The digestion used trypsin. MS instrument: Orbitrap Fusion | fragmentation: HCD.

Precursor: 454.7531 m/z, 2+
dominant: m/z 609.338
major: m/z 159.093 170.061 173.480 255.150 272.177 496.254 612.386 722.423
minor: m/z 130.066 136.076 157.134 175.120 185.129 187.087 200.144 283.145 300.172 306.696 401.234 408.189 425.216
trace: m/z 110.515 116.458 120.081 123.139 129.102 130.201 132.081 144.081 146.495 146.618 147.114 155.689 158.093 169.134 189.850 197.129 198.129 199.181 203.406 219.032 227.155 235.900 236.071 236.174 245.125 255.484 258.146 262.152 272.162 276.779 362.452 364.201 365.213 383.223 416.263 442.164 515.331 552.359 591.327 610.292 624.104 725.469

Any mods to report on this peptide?
The answer is no.

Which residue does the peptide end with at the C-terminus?
R, that is, arginine.

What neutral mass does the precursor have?
The expression (m/z − 1.00728) × 2 evaluates to 907.492 Da.

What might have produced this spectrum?
WLIAYSR (prob. 0.99)

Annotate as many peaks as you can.
y1+ 175.120
y2+ 262.152
y3+ 425.216
y4+ 496.254
y5+ 609.338
y6+ 722.423
b2+ 300.172
y1-NH3+ 158.093
y2-NH3+ 245.125
y3-NH3+ 408.189
y5-H2O+ 591.327
a2+ 272.177
imm(Y) 136.076
imm(W) 159.093
Looks chimeric with: ALIPVLQR (2+, m/z 455.30): b2+ 185.129, y3+ 416.263, y4+ 515.331, y5+ 612.386, y6+ 725.469